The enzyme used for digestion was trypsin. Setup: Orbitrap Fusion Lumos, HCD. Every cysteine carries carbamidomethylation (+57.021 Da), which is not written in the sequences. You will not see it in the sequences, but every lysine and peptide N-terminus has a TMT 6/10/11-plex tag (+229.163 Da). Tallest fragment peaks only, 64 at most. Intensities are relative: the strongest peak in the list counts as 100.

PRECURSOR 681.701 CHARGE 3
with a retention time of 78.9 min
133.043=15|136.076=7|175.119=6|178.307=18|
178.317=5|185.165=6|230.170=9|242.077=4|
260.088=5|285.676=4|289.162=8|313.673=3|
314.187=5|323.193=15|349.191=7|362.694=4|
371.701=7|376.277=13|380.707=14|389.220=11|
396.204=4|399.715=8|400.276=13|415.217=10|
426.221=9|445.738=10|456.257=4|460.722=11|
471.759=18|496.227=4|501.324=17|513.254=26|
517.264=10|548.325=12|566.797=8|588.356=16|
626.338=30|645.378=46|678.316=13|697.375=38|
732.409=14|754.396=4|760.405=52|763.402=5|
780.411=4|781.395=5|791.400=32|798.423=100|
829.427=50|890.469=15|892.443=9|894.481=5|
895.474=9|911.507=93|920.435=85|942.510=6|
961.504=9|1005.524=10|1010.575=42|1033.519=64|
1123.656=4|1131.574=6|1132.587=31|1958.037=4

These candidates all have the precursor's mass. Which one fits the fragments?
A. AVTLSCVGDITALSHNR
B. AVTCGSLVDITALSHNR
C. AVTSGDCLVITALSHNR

Option C. Matches (b and y ions) = 15 for A, 15 for B and 22 for C.

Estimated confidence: near certain, 99%
Fragment assignments:
798.423,y7
911.507,y8
920.435,b7
1033.519,b8
760.405,b6
645.378,b5
1010.575,y9
697.375,y6
1132.587,b9
626.338,y5
513.254,y4
501.324,b3
588.356,b4
133.043,immonium C(cam)
400.276,b2
1005.524,a8
892.443,a7
230.170,whole tag
426.221,y3
399.715,y7 2+
289.162,y2
349.191,y6 2+
175.119,y1
260.088,internal SGD
781.395,y7-NH3
894.481,y8-NH3
456.257,y8 2+
1123.656,y10
242.077,internal SGD-H2O
780.411,y7-H2O
496.227,y4-NH3
313.673,y5 2+
Probably co-isolated: MMEGIVATSYSPGDK, 3+, precursor 682.02. Ions: y1 376.277, y3 548.325, b4 678.316, y5 732.409, b5 791.400, b6 890.469, y6 895.474, b7 961.504